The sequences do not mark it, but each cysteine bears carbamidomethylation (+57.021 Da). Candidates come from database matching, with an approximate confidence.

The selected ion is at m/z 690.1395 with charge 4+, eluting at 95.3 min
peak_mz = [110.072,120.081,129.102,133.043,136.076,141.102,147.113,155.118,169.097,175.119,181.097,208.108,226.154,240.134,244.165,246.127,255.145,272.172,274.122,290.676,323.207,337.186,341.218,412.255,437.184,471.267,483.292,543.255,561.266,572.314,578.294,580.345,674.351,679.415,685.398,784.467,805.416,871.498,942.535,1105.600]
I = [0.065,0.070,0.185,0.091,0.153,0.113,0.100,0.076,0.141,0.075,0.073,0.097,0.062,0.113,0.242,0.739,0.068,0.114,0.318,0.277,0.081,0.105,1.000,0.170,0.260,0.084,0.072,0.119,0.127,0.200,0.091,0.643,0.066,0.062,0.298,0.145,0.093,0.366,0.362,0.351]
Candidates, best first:
1. QPAPTTIGGLNKKPM(+15.99)SLASGLVPAAPPK, fairly confident, 90%
Mods: oxidation on M15
Molecular formula: C123H209N33O36S
Monoisotopic mass: 2756.5259 Da
Explained intensity: 43%
From protein: Microtubule-associated protein 4 (MAP4, P27816)
Observed mass: 2756.529 Da
Residues whose order the peaks leave open: Q1-L21
Assignments: 147.11 -> y1, 244.17 -> y2, 341.22 -> y3, 412.26 -> y4, 483.29 -> y5, 580.35 -> y6, 290.68 -> y6^2, 679.42 -> y7, 129.10 -> y1-18, 226.15 -> y2-18, 323.21 -> y3-18, 208.11 -> b2-18, 578.29 -> b6-18, 805.42 -> b9-18, 240.13 -> internal PAA, 337.19 -> internal PAAP

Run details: The sample derives from Homo sapiens. Proteome profiling of primary human endothelial cells and fibroblasts activated with interleukin 1-beta, fractionated into secreted, cytoplasmic and nuclear proteins and quantified label-free. This dataset holds the nuclear protein fraction of untreated (control) normal human dermal fibroblasts. Experimental condition: material: primary fibroblasts; treatment: untreated control; extract: nuclear protein fraction; method: LC-MS/MS Q Exactive, data-dependent, label-free. For digestion, trypsin was used. Fragmentation: HCD.